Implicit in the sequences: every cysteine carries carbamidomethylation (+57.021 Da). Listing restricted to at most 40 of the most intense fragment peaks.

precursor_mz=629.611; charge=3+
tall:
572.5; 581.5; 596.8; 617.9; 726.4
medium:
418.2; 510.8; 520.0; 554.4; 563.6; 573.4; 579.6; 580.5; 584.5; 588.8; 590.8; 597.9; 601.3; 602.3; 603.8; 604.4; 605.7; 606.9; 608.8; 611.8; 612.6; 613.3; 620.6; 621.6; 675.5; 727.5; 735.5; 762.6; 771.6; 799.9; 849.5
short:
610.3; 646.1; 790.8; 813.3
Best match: RSS(+79.97)PAFPGGTSSAWENR [75%] / RS(+79.97)SPAFPGGTSSAWENR [20%]
These differ only in where the modification sits.
Species: Mus musculus | Observed mass: 1885.811 Da
Fragment ions (best match):
418.2 → y3+
510.8 → b10-H2O++
520.0 → b10++
554.4 → b11-H2O++
563.6 → b11++
572.5 → y11-H2O++
581.5 → y11++
596.8 → p-H3PO4+++
604.4 → y4+
606.9 → b12++
675.5 → y5+
726.4 → b6+
727.5 → b6+ M+1
735.5 → b14++
762.6 → y6+
799.9 → b15++
849.5 → y7+

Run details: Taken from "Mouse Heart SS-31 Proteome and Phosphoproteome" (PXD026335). Sample from Mus musculus. The sample: material: heart; extract: phosphopeptide enrichment (Fe-IMAC); method: LTQ Orbitrap Velos, CID ion trap MS/MS. Proteolysis was carried out with trypsin. Fragmentation was done with CID. Fragment masses are of low resolution, good to about 0.5 m/z.